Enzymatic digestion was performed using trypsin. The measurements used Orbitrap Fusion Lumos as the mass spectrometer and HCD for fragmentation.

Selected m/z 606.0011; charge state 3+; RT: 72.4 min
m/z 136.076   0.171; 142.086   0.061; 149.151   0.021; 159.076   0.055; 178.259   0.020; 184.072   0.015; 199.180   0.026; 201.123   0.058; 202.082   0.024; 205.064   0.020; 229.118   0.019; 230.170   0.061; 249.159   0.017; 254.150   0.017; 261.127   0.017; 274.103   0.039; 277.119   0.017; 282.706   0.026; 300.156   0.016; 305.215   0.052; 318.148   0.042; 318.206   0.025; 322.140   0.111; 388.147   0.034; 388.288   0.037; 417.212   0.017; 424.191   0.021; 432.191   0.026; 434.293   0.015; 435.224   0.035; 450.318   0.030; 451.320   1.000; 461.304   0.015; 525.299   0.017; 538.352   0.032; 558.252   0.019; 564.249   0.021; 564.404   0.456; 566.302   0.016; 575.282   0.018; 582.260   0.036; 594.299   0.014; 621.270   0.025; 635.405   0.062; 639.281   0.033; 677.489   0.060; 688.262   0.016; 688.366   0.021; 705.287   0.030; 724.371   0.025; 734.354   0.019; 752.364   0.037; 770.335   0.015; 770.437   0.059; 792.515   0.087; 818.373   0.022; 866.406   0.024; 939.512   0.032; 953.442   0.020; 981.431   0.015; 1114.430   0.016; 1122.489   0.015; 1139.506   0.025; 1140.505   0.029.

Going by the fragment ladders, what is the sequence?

Precursor neutral mass is 1814.981 Da (m/z 606.0011, charge state 3+).

Start at 19.018 (water plus a proton) and follow the y series from the C-terminus:
y1 451.320: +432.302 = K(+304.21)
y2 564.404: +113.084 = L/I
y3 677.489: +113.085 = L/I
y4 792.515: +115.026 = D
Taking the last y ion from MH+ leaves 1023.47 = residues left unassigned

b ladder (N-terminus first), start = proton (1.007):
b2 159.076: +158.069 = a gap, perhaps A + S, or G + T
b3 322.140: +163.064 = Y
b4 435.224: +113.084 = L/I
b5 582.260: +147.036 = M(+15.99)
b6 639.281: +57.021 = G
b7 752.364: +113.083 = L/I
b8 866.406: +114.042 = N
b9 953.442: +87.036 = S
b? 1139.506: +186.064 = a gap, perhaps W, or A + D, or E + G
Between the last b ion and the whole peptide (MH+ - H2O): 658.47 = residues left unassigned

Across the two ladders, b 953.442 to the complement of y 792.515: 71.04 = A

That gives [gap 158.069]YLM[Oxidation]GLNSADLLK[TMTpro]; these steps do not settle the rest. Leu and Ile weigh the same, so both are written L.

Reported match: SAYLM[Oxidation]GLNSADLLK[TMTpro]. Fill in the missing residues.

158.069 Da is SA, whose residues add up to 158.069.
Calculated mass 1814.977 Da; observed 1814.981 Da.

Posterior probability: 99%
Fragment ions: immonium Y at 136.076 | b2 at 159.076 | internal-NS-H2O at 184.072 | internal-DL-CO at 201.123 | internal-NS at 202.082 | internal-M[Oxidation]G at 205.064 | internal-DL at 229.118 | internal-LM[Oxidation] at 261.127 | internal-SAD at 274.103 | y2^2+ at 282.706 | internal-ADL at 300.156 | whole tag at 305.215 | internal-LM[Oxidation]G at 318.148 | b3 at 322.140 | internal-NSAD at 388.147 | b4-H2O at 417.212 | internal-YLM[Oxidation] at 424.191 | internal-M[Oxidation]GLN at 432.191 | y1-NH3 at 434.293 | b4 at 435.224 | y1 at 451.320 | b5-H2O at 564.249 | y2 at 564.404 | b6-CH4SO at 575.282 | b5 at 582.260 | b6-H2O at 621.270 | b6 at 639.281 | y3 at 677.489 | b7-CH4SO at 688.366 | a7 at 724.371 | b7-H2O at 734.354 | b7 at 752.364 | y4 at 792.515 | b8 at 866.406 | b9 at 953.442 | b11 at 1139.506 | b11 M+1 at 1140.505